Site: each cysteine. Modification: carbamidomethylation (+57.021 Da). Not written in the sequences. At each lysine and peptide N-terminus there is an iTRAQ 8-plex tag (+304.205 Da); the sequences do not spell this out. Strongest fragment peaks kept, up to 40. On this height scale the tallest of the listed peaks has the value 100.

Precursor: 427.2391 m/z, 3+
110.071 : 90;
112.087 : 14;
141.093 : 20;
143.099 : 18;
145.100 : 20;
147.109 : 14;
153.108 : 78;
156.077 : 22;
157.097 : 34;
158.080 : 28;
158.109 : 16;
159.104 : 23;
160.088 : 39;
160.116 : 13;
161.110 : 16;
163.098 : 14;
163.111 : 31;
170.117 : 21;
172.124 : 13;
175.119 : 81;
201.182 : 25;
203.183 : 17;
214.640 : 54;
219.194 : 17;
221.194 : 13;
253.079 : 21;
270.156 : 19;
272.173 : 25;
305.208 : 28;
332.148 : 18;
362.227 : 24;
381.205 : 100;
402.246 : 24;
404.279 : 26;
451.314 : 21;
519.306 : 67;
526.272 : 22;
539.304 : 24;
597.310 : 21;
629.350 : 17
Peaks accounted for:
175.119 → y1
272.173 → y2
214.640 → y3^2
381.205 → y6^2
404.279 → b1
519.306 → b2
526.272 → y4-NH3
597.310 → y5-NH3
112.087 → imm(R-NH3)
Possible peptides:
1. VDFADRPR (prob. 99%)
Mods: only the fixed ones
Calculated monoisotopic mass: 1278.6987 Da
Bonds covered: 5 of 7

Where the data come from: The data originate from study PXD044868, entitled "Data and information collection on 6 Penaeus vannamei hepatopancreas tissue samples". The material is from Penaeus vannamei. Sample conditions: material: hepatopancreas; treatment: white spot syndrome virus infection; time: 12 h post infection. Enzymatic digestion was performed using trypsin. Run on Q Exactive HF.